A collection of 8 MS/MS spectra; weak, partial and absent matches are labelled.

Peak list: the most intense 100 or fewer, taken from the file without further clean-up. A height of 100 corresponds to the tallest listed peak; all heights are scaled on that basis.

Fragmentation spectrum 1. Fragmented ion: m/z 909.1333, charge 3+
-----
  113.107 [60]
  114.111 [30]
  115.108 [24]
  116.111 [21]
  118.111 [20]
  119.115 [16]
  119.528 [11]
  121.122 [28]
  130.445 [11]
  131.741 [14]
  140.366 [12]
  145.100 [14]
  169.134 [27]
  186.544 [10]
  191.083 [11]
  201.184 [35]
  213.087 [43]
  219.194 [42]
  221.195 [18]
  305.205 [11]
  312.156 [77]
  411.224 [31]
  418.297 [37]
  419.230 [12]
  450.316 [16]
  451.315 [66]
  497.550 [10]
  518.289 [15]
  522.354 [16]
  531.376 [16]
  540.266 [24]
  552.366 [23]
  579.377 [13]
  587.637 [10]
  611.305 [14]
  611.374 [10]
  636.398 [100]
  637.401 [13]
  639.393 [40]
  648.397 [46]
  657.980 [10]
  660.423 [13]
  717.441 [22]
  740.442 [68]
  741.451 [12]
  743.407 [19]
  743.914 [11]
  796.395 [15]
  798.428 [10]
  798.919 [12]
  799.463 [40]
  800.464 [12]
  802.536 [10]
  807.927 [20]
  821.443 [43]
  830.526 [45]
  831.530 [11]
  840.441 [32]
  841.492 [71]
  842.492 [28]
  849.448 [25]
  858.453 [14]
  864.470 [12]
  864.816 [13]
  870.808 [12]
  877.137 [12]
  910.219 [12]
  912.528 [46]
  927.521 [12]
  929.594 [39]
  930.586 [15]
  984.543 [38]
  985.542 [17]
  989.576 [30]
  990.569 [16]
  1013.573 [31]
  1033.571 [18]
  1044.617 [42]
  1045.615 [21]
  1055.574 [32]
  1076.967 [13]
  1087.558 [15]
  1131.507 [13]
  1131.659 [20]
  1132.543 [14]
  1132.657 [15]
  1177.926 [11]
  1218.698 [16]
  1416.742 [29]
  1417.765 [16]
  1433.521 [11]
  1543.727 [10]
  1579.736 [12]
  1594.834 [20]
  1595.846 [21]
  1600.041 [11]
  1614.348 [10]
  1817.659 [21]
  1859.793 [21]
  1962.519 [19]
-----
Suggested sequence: [iTRAQ8plex]-ILEGIVDSSES[Phospho]PTTATTSTK[iTRAQ8plex] (moderate); [iTRAQ8plex]-ILEGIVDSSESPT[Phospho]TATTSTK[iTRAQ8plex] (very low); [iTRAQ8plex]-ILEGIVDSS[Phospho]ESPTTATTSTK[iTRAQ8plex] (very low)
The peaks do not settle the modification site.
Ions assigned (top candidate): reporter (113.11) | reporter (114.11) | reporter (115.11) | reporter (116.11) | reporter (118.11) | reporter (119.12) | reporter (121.12) | b1 (418.30) | y1 (451.32) | b2 (531.38) | y2 (552.37) | y3 (639.39) | b3 (660.42) | b4 (717.44) | y4 (740.44) | y4 13C (741.45) | a5 (802.54) | b5 (830.53) | b5 13C (831.53) | y5 (841.49) | y5 13C (842.49) | y6 (912.53) | b6 (929.59) | b6 13C (930.59) | y7 (1013.57) | b7 (1044.62) | b7 13C (1045.62) | b8 (1131.66) | b8 13C (1132.66) | b9 (1218.70) | b11-H3PO4 (1416.74) | b11-H3PO4 13C (1417.77)

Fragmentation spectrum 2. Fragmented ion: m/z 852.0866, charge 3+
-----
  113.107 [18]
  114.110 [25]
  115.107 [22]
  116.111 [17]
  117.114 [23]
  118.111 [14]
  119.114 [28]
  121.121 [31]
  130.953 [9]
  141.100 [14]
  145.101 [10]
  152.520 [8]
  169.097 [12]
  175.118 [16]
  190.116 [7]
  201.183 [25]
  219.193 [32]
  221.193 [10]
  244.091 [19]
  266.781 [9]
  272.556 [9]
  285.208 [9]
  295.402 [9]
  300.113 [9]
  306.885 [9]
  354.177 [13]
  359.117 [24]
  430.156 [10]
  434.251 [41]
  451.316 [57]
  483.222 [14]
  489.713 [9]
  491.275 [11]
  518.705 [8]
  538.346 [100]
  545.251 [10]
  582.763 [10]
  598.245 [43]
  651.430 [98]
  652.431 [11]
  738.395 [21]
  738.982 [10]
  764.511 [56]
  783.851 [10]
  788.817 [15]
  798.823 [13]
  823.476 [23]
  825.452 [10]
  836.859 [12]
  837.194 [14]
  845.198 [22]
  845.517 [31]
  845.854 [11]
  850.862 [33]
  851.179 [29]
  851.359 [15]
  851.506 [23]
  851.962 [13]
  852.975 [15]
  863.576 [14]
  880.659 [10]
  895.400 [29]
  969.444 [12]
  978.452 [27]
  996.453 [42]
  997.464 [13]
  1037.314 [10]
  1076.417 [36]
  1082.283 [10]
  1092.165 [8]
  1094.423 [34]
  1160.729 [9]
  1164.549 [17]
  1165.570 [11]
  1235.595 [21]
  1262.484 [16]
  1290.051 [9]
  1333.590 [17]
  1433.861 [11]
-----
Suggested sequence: [iTRAQ8plex]-EGYGS[Phospho]DTPAANEDVILSK[iTRAQ8plex] (high)
Formula: C93[13C]14H173N26[15N]2O41P
Monoisotopic mass: 2553.2461 Da
Ions assigned: reporter (113.11) | reporter (114.11) | reporter (115.11) | reporter (116.11) | reporter (117.11) | reporter (118.11) | reporter (119.11) | reporter (121.12) | internal-PA-CO (141.10) | internal-PA (169.10) | internal-NE (244.09) | internal-PAAN (354.18) | internal-NED (359.12) | internal-ANED (430.16) | b1 (434.25) | y1 (451.32) | internal-PAANE (483.22) | b2 (491.28) | y2 (538.35) | internal-PAANED (598.25) | y3 (651.43) | y3 13C (652.43) | y4 (764.51) | y5 (863.58) | b6-H3PO4 (895.40) | b7-H3PO4 (996.45) | b7-H3PO4 13C (997.46) | b7-H2O (1076.42) | b7 (1094.42) | b9-H3PO4 (1164.55) | b9-H3PO4 13C (1165.57) | b10-H3PO4 (1235.60)

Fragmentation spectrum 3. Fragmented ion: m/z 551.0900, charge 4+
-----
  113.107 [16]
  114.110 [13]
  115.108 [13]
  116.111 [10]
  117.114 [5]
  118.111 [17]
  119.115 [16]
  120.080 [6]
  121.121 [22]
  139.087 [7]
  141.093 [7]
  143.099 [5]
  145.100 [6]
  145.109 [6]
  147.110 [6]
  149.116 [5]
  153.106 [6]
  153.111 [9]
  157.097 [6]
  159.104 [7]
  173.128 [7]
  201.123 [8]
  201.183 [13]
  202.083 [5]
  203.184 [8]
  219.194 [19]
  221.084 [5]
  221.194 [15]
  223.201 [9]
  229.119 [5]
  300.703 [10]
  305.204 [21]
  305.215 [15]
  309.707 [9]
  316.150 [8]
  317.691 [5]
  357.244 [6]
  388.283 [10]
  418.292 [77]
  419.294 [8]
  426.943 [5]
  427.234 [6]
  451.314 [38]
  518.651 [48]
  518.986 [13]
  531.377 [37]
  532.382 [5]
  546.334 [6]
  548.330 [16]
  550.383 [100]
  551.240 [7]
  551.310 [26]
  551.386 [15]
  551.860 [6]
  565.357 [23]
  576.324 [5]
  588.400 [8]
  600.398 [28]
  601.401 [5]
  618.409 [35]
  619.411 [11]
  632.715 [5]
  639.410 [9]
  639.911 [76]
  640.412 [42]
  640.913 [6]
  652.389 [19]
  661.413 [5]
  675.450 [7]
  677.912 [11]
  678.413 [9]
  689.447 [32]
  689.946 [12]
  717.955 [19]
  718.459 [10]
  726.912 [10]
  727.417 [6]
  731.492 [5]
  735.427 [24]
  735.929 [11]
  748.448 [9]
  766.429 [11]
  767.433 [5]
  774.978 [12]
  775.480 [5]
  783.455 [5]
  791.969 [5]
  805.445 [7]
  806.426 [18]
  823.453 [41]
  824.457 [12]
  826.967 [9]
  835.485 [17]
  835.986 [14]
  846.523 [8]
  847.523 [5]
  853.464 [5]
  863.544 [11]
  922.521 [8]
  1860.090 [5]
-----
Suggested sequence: [iTRAQ8plex]-IISIDK[iTRAQ8plex]VGNSNK[iTRAQ8plex] picked at isotope +1 (very high)
Formula: C76[13C]21H170N25[15N]3O28
Monoisotopic mass: 2199.3355 Da
Ions assigned: reporter (113.11) | reporter (114.11) | reporter (115.11) | reporter (116.11) | reporter (117.11) | reporter (118.11) | reporter (119.12) | reporter (121.12) | internal-VG (157.10) | internal-IS-CO (173.13) | internal-IS (201.12) | internal-NS (202.08) | internal-ID (229.12) | cleaved tag (305.22) | internal-SID (316.15) | y3-H2O^2 (317.69) | b1 (418.29) | b1 13C (419.29) | y1 (451.31) | b2 (531.38) | b2 13C (532.38) | precursor-H2O^4 (546.33) | y2-NH3 (548.33) | y2 (565.36) | b3-H2O (600.40) | b3-H2O 13C (601.40) | b3 (618.41) | b3 13C (619.41) | b6^2 (639.91) | b6^2 13C (640.41) | b6^2 13C2 (640.91) | y3 (652.39) | internal-IDK[iTRAQ8plex] (661.41) | y7^2 (677.91) | y7^2 13C (678.41) | b7^2 (689.45) | b7^2 13C (689.95) | b8^2 (717.96) | b8^2 13C (718.46) | y8-NH3^2 (726.91) | y8-NH3^2 13C (727.42) | b4 (731.49) | y8^2 (735.43) | y8^2 13C (735.93) | internal-SIDK[iTRAQ8plex] (748.45) | y4 (766.43) | y4 13C (767.43) | b9^2 (774.98) | b9^2 13C (775.48) | y9-NH3^2 (783.46) | y9^2 (791.97) | y5-H2O (805.45) | y5-NH3 (806.43) | y5 (823.45) | y5 13C (824.46) | y10-NH3^2 (826.97) | y10^2 (835.49) | y10^2 13C (835.99) | b5 (846.52) | b5 13C (847.52) | y6 (922.52)

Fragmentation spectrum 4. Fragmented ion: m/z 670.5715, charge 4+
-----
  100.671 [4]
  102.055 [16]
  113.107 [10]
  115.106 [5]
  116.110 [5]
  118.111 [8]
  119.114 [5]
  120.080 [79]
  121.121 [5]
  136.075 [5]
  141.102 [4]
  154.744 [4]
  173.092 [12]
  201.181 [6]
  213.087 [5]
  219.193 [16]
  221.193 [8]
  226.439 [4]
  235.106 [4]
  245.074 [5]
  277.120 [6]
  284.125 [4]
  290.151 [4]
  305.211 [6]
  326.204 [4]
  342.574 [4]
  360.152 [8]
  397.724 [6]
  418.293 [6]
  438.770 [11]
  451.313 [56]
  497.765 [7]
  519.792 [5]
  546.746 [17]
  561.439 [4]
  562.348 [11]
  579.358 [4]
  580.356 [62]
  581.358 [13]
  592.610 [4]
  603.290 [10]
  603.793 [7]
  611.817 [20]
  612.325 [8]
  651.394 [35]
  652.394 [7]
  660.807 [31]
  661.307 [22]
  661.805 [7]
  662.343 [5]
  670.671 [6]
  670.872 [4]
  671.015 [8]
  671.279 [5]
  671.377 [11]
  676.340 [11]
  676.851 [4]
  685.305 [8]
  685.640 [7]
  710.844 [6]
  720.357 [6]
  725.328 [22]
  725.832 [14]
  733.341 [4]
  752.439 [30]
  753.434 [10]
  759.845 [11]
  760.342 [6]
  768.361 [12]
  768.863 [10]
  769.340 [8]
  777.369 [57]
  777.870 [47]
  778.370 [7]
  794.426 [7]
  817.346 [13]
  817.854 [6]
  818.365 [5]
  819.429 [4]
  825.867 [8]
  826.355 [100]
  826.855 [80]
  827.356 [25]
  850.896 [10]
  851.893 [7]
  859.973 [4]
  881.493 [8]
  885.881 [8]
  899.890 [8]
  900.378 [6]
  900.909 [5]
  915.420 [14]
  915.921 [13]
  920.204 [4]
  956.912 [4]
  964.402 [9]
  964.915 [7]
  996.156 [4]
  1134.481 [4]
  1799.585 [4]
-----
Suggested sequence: [iTRAQ8plex]-RSYT[Phospho]AELDESDFETAEK[iTRAQ8plex] (moderate); [iTRAQ8plex]-RS[Phospho]YTAELDESDFETAEK[iTRAQ8plex] (very low)
The peaks do not settle the modification site.
Ions assigned (top candidate): E immonium (102.06) | reporter (113.11) | reporter (115.11) | reporter (116.11) | reporter (118.11) | reporter (119.11) | reporter (121.12) | Y immonium (136.08) | internal-TA (173.09) | internal-DE (245.07) | internal-FE (277.12) | cleaved tag (305.21) | y3^2 (326.20) | b4-H3PO4^2 (397.72) | y1 (451.31) | b6-H3PO4^2 (497.77) | b6^2 (546.75) | y2-H2O (562.35) | y2 (580.36) | y2 13C (581.36) | b7^2 (603.29) | b7^2 13C (603.79) | b8-H3PO4^2 (611.82) | b8-H3PO4^2 13C (612.33) | y3 (651.39) | y3 13C (652.39) | b8^2 (660.81) | b8^2 13C (661.31) | b8^2 13C2 (661.81) | b9-H3PO4^2 (676.34) | b9-H3PO4^2 13C (676.85) | b9^2 (725.33) | b9^2 13C (725.83) | y4 (752.44) | y4 13C (753.43) | b10-H2O^2 (759.85) | b10-H2O^2 13C (760.34) | b11-H3PO4^2 (777.37) | b11-H3PO4^2 13C (777.87) | b11-H3PO4^2 13C2 (778.37) | b11-H2O^2 (817.35) | b11-H2O^2 13C (817.85) | b11-H2O^2 13C2 (818.37) | b11^2 (826.36) | b11^2 13C (826.86) | b11^2 13C2 (827.36) | b12-H3PO4^2 (850.90) | b12^2 (899.89) | b12^2 13C (900.38) | b13-H3PO4^2 (915.42) | b13-H3PO4^2 13C (915.92) | b13^2 (964.40) | b13^2 13C (964.92)

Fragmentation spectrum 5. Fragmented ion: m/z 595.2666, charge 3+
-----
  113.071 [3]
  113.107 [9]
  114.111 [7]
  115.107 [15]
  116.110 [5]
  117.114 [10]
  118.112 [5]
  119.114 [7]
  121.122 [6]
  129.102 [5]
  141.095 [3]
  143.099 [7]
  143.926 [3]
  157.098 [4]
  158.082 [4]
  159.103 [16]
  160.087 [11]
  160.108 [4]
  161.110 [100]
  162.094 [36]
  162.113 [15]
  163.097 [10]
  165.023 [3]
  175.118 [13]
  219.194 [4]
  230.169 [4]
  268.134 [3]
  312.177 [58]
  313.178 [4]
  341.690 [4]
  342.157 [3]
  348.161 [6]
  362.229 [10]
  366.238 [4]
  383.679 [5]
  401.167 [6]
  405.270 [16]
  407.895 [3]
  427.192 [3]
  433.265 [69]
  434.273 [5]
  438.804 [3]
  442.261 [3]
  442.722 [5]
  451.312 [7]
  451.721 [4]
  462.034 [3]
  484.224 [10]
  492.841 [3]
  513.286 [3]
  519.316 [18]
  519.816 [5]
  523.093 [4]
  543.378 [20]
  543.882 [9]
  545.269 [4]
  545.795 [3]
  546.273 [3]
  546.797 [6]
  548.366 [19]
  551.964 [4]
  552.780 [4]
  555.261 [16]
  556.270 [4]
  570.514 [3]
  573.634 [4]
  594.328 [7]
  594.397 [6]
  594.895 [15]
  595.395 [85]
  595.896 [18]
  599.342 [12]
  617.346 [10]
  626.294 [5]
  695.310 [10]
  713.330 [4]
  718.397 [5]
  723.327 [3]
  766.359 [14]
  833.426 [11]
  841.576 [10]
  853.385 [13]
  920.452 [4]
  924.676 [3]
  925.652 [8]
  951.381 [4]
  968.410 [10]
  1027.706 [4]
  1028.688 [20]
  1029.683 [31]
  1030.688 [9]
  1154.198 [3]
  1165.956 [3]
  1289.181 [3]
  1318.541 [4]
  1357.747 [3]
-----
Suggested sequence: [iTRAQ8plex]-GAPSTDSAS[Phospho]AAGDHR (very high)
Formula: C61[13C]7H111N23[15N]O30P
Monoisotopic mass: 1782.7841 Da
Ions assigned: reporter (113.11) | reporter (114.11) | reporter (115.11) | reporter (116.11) | reporter (117.11) | reporter (118.11) | reporter (119.11) | reporter (121.12) | y1 (175.12) | y2 (312.18) | y2 13C (313.18) | y7-H3PO4^2 (348.16) | b1 (362.23) | y8-H3PO4^2 (383.68) | internal-PSTD (401.17) | a2 (405.27) | y3 (427.19) | b2 (433.27) | b2 13C (434.27) | y4 (484.22) | y5 (555.26) | y5 13C (556.27) | b4-H2O (599.34) | b4 (617.35) | y6 (626.29) | y7-H3PO4 (695.31) | b5 (718.40) | y8-H3PO4 (766.36) | b6 (833.43) | y9-H3PO4 (853.39) | b7 (920.45) | y9 (951.38) | y10-H3PO4 (968.41)

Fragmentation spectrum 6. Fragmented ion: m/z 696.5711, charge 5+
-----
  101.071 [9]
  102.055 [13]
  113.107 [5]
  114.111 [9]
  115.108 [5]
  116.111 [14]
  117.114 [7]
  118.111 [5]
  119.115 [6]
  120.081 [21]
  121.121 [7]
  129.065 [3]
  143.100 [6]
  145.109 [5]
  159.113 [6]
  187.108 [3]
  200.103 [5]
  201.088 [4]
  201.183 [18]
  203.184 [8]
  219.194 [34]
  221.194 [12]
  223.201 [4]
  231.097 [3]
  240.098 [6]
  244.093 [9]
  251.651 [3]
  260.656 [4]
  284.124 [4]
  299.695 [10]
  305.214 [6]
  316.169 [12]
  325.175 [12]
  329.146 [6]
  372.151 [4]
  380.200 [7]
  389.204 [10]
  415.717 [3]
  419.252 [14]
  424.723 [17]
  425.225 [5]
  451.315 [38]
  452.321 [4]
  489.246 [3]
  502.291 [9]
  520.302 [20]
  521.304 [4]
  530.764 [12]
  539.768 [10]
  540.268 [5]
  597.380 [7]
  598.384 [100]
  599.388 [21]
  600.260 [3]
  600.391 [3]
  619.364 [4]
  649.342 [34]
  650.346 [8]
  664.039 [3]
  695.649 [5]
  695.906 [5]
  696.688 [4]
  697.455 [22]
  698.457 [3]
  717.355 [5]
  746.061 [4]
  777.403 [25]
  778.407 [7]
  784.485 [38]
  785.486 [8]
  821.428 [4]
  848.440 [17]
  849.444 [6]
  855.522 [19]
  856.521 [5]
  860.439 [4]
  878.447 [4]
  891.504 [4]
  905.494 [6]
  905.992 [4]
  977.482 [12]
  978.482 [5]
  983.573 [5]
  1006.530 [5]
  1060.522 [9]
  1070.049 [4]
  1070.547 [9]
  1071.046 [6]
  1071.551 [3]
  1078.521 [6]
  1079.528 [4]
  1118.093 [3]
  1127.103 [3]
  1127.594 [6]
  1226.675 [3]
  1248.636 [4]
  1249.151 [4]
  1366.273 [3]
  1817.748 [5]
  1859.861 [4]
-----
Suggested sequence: [iTRAQ8plex]-NTEQAETLADK[iTRAQ8plex]SDQLNEQASVFK[iTRAQ8plex] (very high)
Formula: C128[13C]21H244N39[15N]3O52
Monoisotopic mass: 3477.8355 Da
Ions assigned: Q immonium (101.07) | E immonium (102.06) | reporter (113.11) | reporter (114.11) | reporter (115.11) | reporter (116.11) | reporter (117.11) | reporter (118.11) | reporter (119.12) | reporter (121.12) | internal-SV-CO (159.11) | internal-SV (187.11) | internal-QA (200.10) | internal-AE (201.09) | internal-TE (231.10) | internal-DQ (244.09) | y2^2 (299.70) | cleaved tag (305.21) | internal-EQA (329.15) | internal-NEQ (372.15) | b1 (419.25) | y1 (451.32) | y1 13C (452.32) | b2-H2O (502.29) | b2 (520.30) | b2 13C (521.30) | y2 (598.38) | y2 13C (599.39) | y2 13C2 (600.39) | internal-ADK[iTRAQ8plex] (619.36) | b3 (649.34) | b3 13C (650.35) | b4 (777.40) | b4 13C (778.41) | y4 (784.49) | y4 13C (785.49) | b5 (848.44) | b5 13C (849.44) | y5 (855.52) | y5 13C (856.52) | b11^2 (905.49) | b11^2 13C (905.99) | b6 (977.48) | b6 13C (978.48) | y6 (983.57) | b13^2 (1006.53) | b7-H2O (1060.52) | b14^2 (1070.55) | b14^2 13C (1071.05) | b14^2 13C2 (1071.55) | b7 (1078.52) | b7 13C (1079.53) | b15-H2O^2 (1118.09) | b15^2 (1127.10) | b15^2 13C (1127.59) | y8 (1226.68) | b17^2 (1248.64) | b17^2 13C (1249.15)

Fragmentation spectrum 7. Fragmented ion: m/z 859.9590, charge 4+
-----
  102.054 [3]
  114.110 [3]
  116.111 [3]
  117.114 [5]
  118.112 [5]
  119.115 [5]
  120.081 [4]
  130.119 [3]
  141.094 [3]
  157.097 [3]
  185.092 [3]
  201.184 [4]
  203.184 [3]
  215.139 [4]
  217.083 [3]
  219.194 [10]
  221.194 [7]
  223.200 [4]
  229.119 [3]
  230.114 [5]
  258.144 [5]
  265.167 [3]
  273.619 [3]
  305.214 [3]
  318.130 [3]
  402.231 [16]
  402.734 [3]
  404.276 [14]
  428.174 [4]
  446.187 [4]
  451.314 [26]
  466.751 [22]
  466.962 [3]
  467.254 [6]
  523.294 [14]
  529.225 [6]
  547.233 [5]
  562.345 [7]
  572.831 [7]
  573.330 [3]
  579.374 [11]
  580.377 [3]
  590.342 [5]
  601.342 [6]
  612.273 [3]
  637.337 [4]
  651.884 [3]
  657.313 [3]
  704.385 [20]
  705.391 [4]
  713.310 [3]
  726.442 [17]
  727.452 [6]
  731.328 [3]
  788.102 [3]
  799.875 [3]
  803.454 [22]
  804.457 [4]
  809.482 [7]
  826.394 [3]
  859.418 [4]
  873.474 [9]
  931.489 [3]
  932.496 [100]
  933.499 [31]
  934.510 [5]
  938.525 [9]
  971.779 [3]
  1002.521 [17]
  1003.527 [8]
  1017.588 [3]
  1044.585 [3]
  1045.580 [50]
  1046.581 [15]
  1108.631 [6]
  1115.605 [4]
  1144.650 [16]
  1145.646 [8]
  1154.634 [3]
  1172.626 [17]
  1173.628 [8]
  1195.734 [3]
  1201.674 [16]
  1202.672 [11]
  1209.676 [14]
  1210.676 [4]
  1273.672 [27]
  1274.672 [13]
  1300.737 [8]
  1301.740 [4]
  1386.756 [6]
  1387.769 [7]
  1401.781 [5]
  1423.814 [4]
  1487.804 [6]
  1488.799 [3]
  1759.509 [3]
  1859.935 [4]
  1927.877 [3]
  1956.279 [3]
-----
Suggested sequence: unidentified

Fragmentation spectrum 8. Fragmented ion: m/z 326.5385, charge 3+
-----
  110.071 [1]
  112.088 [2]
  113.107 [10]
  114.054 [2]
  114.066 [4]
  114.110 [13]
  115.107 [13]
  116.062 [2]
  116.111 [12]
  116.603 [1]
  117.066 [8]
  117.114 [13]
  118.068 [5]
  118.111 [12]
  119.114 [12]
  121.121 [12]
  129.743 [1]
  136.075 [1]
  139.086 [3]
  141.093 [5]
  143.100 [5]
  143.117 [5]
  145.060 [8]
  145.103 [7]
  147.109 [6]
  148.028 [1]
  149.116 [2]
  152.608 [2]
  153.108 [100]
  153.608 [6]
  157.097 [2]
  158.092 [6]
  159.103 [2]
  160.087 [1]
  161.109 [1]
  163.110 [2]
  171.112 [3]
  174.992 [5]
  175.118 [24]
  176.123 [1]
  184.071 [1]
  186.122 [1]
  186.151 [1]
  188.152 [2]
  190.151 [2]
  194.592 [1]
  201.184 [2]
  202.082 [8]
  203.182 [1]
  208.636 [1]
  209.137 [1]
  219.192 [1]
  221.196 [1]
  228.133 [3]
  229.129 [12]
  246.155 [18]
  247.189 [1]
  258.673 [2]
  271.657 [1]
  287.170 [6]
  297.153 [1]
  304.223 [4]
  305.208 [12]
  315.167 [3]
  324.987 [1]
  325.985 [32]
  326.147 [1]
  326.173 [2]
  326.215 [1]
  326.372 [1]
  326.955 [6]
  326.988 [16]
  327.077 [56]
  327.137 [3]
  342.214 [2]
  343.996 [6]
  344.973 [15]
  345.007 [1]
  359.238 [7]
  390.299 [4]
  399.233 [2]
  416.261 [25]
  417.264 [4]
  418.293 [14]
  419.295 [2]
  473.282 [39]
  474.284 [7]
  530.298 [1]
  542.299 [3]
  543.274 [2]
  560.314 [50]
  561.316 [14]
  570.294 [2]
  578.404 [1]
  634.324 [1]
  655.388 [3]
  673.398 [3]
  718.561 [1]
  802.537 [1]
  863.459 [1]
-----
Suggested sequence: [iTRAQ8plex]-ISGGLAR (very high)
Formula: C35[13C]7H76N13[15N]O12
Monoisotopic mass: 976.5972 Da
Ions assigned: R-NH3 immonium (112.09) | reporter (113.11) | reporter (114.11) | reporter (115.11) | reporter (116.11) | internal-SG-CO (117.07) | reporter (117.11) | reporter (118.11) | reporter (119.11) | reporter (121.12) | internal-GL-CO (143.12) | internal-SG (145.06) | y1-NH3 (158.09) | internal-GL (171.11) | y1 (175.12) | y1 13C (176.12) | internal-SGG-H2O (184.07) | internal-SGG (202.08) | y4^2 (208.64) | internal-GGL (228.13) | y2-NH3 (229.13) | y2 (246.16) | y6-H2O^2 (271.66) | cleaved tag (305.21) | internal-SGGL (315.17) | y3-NH3 (342.21) | y3 (359.24) | a1 (390.30) | y4-NH3 (399.23) | y4 (416.26) | y4 13C (417.26) | b1 (418.29) | b1 13C (419.30) | y5 (473.28) | y5 13C (474.28) | y6-H2O (542.30) | y6 (560.31) | y6 13C (561.32)

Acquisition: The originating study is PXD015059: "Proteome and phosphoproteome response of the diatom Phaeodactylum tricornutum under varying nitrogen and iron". This one is from Phaeodactylum tricornutum. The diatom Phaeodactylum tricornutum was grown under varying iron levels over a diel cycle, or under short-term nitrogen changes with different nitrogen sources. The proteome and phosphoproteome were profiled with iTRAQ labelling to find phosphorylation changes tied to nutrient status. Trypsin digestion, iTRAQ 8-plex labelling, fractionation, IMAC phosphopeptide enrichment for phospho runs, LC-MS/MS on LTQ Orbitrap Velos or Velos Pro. The experiment used LTQ Orbitrap Velos as its mass spectrometer.